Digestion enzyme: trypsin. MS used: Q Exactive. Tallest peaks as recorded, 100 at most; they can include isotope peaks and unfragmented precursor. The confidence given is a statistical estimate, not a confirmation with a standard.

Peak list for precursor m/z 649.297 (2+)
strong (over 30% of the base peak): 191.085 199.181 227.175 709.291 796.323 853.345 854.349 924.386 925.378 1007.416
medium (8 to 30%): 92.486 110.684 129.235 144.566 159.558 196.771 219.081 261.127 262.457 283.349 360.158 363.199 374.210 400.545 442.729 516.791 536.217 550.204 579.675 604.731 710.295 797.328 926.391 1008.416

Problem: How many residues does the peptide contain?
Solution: The peptide has 12 residues.

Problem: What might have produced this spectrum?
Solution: LLM[+15.9949]AGSGC[+57.0215]ESTR 99%

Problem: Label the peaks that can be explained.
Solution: int(M[+15.9949]A-CO) (191.085), a2 (199.181), int(M[+15.9949]A) (219.081), b2 (227.175), int(LM[+15.9949]) (261.127), y3 (363.199), b3 (374.210), y10(2+) (536.217), y6 (709.291), y6 iso1 (710.295), y7 (796.323), y7 iso1 (797.328), y8 (853.345), y8 iso1 (854.349), y9 (924.386), y10-CH4SO (1007.416), y10-CH4SO iso1 (1008.416)